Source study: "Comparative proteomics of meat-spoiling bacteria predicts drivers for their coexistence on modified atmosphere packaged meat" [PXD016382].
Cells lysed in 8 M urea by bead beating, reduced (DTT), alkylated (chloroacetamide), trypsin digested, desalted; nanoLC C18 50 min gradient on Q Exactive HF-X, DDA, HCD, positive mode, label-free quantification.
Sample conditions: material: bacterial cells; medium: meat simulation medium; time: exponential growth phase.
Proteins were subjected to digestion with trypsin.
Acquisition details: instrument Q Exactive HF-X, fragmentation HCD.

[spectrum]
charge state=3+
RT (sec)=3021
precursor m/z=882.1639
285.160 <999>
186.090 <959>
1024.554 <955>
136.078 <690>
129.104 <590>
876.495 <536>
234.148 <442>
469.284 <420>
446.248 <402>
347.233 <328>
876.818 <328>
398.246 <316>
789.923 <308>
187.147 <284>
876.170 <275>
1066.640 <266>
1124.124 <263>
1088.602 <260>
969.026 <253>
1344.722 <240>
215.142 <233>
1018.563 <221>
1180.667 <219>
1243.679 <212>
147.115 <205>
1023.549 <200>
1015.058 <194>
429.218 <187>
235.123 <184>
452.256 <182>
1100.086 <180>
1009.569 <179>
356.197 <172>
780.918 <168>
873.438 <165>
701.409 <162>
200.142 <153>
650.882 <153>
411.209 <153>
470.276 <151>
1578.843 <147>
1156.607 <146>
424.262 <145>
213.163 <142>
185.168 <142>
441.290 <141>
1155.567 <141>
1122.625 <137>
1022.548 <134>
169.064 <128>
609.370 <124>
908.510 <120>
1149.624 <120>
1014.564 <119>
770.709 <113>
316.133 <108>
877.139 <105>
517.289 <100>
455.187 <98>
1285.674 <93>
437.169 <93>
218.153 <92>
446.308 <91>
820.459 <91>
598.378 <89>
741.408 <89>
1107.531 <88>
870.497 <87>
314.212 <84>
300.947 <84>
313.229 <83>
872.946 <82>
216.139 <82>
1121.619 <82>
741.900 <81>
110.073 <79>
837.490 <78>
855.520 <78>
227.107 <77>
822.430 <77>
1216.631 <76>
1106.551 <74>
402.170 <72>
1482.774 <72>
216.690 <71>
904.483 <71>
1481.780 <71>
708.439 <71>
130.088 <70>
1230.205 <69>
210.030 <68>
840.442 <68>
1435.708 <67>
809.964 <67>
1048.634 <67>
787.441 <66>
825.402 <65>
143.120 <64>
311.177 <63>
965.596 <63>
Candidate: GQVLAKPGTITPHTSFTAEVYVLSK (almost certain, 99%)
Modified residues: none; Calculated monoisotopic mass: 2643.4272 Da; Explained intensity: 71%; Cleavages seen: 18 of 24; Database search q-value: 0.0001; Protein: Elongation factor Tu (tuf, A0A1D2KGU1); Position in protein: 290-314; Species: Brochothrix thermosphacta; Residues the ladder does not order: G1-Q2, P7-I10, S15-F16, T17-A18
Assigned peaks: imm H at 110.073; y1-H2O+ at 129.104; y1-NH3+ at 130.088; imm Y at 136.078; y1+ at 147.115; b2-NH3+ at 169.064; internal-VL-CO at 185.168; b2+ at 186.090; internal-AK at 200.142; internal-VL at 213.163; y4-NH3++ at 215.142; y2-H2O+ at 216.139; y2+ at 234.148; internal-PH at 235.123; b3+ at 285.160; internal-LAK at 313.229; y3+ at 347.233; b4+ at 398.246; a5+ at 441.290; y8-NH3++ at 446.248; y4+ at 446.308; b5-NH3+ at 452.256; b5+ at 469.284; y5+ at 609.370; b13++ at 650.882; b14++ at 701.409; y6+ at 708.439; y14-H2O++ at 780.918; y22+++ at 787.441; y14++ at 789.923; y7-NH3+ at 820.459; y7+ at 837.490; y15++ at 840.442; p-H2O+++ at 876.170; p-NH3+++ at 876.495; b10+ at 965.596; b19++ at 969.026; y9+ at 1009.569; b20++ at 1018.563; y19++ at 1024.554; b11-H2O+ at 1048.634; b11+ at 1066.640; y20++ at 1088.602; b21++ at 1100.086; y21++ at 1124.124; b22++ at 1149.624; y22++ at 1180.667; y23++ at 1230.205; y11+ at 1243.679; y12+ at 1344.722; y13+ at 1481.780; y13+ iso1 at 1482.774; y14+ at 1578.843